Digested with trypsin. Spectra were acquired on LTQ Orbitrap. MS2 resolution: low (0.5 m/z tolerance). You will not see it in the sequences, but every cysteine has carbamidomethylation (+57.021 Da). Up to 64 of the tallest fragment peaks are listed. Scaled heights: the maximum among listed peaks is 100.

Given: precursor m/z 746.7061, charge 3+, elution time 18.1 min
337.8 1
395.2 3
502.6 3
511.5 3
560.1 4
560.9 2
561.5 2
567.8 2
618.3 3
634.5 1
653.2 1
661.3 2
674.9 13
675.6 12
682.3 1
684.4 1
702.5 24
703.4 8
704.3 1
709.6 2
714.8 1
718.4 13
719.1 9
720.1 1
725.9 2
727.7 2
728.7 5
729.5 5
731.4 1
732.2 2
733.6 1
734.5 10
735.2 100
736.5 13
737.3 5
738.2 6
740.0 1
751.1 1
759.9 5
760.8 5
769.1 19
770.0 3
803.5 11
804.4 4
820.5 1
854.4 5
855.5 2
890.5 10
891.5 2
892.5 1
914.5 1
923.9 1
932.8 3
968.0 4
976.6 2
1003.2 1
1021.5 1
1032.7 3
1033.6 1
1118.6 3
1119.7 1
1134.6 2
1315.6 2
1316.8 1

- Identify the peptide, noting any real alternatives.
  TERPVGYAFVDLSTPTEAER, 99%

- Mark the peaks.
  b(9)++ (511.5); y(10)++ (560.1); b(11)++ (618.3); b(12)++ (674.9); y(6) (702.5); y(6) isotope (703.4); y(13)++ or b(13)++ (718.4); b(14)++ (769.1); y(7) or b(7) (803.5); y(8) (890.5); y(8) isotope (891.5); b(17)++ (932.8); b(18)++ (968.0); b(19)++ (1032.7); y(10) (1118.6); y(10) isotope (1119.7)